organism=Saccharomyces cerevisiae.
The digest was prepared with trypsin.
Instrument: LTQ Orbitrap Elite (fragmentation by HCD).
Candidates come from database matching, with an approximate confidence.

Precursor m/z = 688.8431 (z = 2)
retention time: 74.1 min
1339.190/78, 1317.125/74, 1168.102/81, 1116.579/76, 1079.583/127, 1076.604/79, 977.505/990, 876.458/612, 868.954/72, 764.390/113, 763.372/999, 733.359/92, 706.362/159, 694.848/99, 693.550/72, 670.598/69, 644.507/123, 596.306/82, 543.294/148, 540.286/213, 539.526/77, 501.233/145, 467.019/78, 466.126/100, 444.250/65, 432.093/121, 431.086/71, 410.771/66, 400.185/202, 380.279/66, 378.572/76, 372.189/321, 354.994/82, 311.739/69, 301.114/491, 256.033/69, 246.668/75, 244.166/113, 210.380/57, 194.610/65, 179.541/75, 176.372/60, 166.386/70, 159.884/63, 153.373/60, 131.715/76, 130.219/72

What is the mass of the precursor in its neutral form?
Evaluating 2 × (m/z − 1.00728) gives 1375.672 Da.

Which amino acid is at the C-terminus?
Lysine, i.e. K.

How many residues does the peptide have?
13 amino acid residues.

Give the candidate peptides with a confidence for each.
GENVTLGYANNPK
Match probability: 99%

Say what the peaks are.
y2 (244.166); b3 (301.114); a4 (372.189); b4 (400.185); b5 (501.233); y5 (543.294); b6-18 (596.306); y6 (706.362); y7 (763.372); y8 (876.458); y9 (977.505)